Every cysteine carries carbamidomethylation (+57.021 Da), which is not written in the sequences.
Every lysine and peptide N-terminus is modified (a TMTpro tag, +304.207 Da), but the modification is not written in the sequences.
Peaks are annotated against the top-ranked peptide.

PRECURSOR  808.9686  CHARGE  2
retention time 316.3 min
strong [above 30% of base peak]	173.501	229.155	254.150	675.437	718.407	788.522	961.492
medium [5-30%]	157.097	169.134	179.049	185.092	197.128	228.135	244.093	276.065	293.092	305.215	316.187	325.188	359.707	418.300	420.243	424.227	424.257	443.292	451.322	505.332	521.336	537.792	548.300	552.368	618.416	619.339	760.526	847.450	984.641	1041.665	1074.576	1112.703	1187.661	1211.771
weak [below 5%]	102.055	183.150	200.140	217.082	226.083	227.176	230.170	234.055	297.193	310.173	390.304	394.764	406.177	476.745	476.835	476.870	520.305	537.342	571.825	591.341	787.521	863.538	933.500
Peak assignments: y1 179.049; y2 293.092; y3 406.177; b1 418.300; b2 505.332; b3 618.416; b4 675.437; b5 788.522; b7 984.641; b8 1041.665; b9 1112.703; b10 1211.771; y2-NH3 276.065; a1 390.304; a5 760.526; internal VGA 228.135; internal PVG 254.150; internal PVGA 325.188; internal PVGAV 424.257; internal PVGAVI 537.342; intact tag 305.215
Proposed peptide: ISLGLPVGAVINC 0.99
Modified residues: only the fixed ones
Bond coverage: 11 of 12
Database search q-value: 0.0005
Order not fixed by the main ion series: P6-V7

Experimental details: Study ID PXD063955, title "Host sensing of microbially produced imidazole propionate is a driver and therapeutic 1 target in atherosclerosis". Source species: Mus musculus. Digestion protease: trypsin. The spectra come from Orbitrap Fusion, and fragmentation was by HCD.